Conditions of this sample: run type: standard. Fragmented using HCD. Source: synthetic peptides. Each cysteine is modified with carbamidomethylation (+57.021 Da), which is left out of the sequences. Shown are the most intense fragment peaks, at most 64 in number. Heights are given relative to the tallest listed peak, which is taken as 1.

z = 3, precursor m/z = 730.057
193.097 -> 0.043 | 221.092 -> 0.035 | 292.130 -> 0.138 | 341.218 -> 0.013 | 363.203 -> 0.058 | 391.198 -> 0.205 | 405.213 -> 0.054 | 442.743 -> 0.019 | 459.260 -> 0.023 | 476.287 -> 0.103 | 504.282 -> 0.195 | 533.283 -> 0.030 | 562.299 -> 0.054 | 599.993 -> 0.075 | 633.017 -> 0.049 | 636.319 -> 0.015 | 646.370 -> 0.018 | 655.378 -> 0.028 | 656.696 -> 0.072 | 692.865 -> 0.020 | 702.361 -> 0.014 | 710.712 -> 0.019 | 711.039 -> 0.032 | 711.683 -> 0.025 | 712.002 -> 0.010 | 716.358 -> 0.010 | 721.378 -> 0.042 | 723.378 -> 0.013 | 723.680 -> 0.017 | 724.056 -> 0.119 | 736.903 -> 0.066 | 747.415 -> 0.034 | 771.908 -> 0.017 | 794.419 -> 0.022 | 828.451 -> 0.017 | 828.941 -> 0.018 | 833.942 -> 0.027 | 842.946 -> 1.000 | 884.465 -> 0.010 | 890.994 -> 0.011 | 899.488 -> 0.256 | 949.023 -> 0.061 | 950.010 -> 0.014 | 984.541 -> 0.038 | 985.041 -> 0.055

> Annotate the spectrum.
193.097: a2+; 221.092: b2+; 292.130: b3+; 363.203: a4+; 391.198: b4+; 442.743: y8++; 476.287: a5+; 504.282: b5+; 533.283: y5+; 633.017: y17+++; 646.370: y6+; 655.378: y12++; 656.696: y18+++; 716.358: b7+; 721.378: b13++; 724.056: p-H2O+++; 736.903: y13++; 747.415: y7+; 771.908: b14++; 794.419: y14++; 828.451: b15++; 833.942: y15-H2O++; 842.946: y15++; 899.488: y16++; 949.023: y17++; 984.541: y18++; 985.041: y18++ M+1

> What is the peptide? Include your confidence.
GYAVLPDYPKSIHTLGFPGR [near certain]